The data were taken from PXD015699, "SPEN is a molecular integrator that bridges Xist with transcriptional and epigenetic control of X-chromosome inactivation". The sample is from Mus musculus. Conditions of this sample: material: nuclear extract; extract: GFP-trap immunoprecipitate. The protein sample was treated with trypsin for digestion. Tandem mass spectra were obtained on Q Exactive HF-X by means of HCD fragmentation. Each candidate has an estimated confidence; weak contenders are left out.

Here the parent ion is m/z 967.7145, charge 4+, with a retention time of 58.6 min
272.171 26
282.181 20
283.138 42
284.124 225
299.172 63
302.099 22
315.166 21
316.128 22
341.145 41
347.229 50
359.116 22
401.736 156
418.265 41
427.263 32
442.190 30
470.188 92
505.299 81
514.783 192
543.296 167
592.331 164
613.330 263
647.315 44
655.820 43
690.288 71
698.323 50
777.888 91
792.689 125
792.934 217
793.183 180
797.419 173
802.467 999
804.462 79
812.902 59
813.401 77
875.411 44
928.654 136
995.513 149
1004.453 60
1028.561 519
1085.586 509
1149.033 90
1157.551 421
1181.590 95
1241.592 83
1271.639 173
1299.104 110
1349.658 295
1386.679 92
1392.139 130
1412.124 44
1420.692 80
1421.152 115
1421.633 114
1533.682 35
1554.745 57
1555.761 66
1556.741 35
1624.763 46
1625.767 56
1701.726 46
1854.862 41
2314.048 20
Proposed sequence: VAQKGEPSPTWESNITEKESDPADGEGPEPLSSALSK
Match confidence: 0.99
Other candidates: -
Elemental formula: C165H259N43O64 | Monoisotopic mass: 3866.8334 Da | Mass error: -1.2 ppm | Matched intensity: 75% | Residues whose order the peaks leave open: V1-Q3, G5-E6, P7-S8, P9-T10, S13-I15, T16-E17, K18-D21, P22-A23, G25-E26, P28-E29, P30-L31, L35-K37
Fragment assignments: int(GEP) = 284.124, b3+ = 299.172, int(DGE) = 302.099, int(KGE) = 315.166, int(WE) = 316.128, int(PADG) = 341.145, y3+ = 347.229, int(DGEG) = 359.116, y8++ = 401.736, y4+ = 418.265, b4+ = 427.263, int(PADGE) = 470.188, y5+ = 505.299, y10++ = 514.783, y11++ = 543.296, y6+ = 592.331, b6+ = 613.330, b12-NH3++ = 647.315, b12++ = 655.820, y16++ = 777.888, b8+ = 797.419, y8+ = 802.467, b15++ = 812.902, b15++ iso1 = 813.401, b10+ = 995.513, y10+ = 1028.561, y11+ = 1085.586, b21-NH3++ = 1149.033, b21++ = 1157.551, b11+ = 1181.590, b23++ = 1241.592, y13+ = 1271.639, b24++ = 1299.104, y14+ = 1386.679, b26++ = 1392.139, b27-NH3++ = 1412.124, b29++ = 1533.682, y16+ = 1554.745, y16+ iso1 = 1555.761, b17+ = 1854.862